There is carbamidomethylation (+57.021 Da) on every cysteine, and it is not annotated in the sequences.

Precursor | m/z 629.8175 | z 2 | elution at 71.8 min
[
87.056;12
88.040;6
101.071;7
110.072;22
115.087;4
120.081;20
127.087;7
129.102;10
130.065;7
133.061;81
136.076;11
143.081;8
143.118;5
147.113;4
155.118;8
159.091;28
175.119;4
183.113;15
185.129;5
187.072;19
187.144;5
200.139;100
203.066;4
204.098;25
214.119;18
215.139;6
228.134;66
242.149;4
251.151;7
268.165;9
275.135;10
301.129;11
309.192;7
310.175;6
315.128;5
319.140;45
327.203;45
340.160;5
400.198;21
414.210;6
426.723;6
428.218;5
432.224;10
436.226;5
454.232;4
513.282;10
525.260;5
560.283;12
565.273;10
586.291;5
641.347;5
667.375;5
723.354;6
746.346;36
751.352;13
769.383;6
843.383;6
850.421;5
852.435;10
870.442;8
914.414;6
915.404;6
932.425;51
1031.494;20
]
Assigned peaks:
m/z 319.14: y2
m/z 432.22: y3
m/z 560.28: y5
m/z 746.35: y7
m/z 932.43: y8
m/z 1031.49: y9
m/z 228.13: b2
m/z 327.20: b3
m/z 513.28: b4
m/z 301.13: y2-H2O
m/z 414.21: y3-H2O
m/z 915.40: y8-NH3
m/z 309.19: b3-H2O
m/z 310.18: b3-NH3
m/z 87.06: a1
m/z 200.14: a2
m/z 185.13: int(AL)
m/z 187.07: int(N(+0.98)A)
m/z 242.15: int(GAL)
m/z 251.15: int(LH)
m/z 315.13: int(N(+0.98)AGA)
m/z 110.07: imm(H)
m/z 136.08: imm(Y)
m/z 159.09: imm(W)
Sequences that fit:
1. NLVWN(+0.98)AGALHY	99%
Modifications: deamidation on N5; Molecular formula: C59H83N15O16; Calculated monoisotopic mass: 1257.6142 Da; Bonds covered: 6 of 10; From protein: Collagen alpha-1(VI) chain (COL6A1, P12109); Location: 83-93; Protein's organism: Homo sapiens

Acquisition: Source species: Homo sapiens. Conditions of this sample: material: lung tissue; clinical group: adjacent non-malignant lung tissue; method: nanoLC-MS/MS, Q Exactive Plus, data-dependent, label-free. Fragmented using HCD.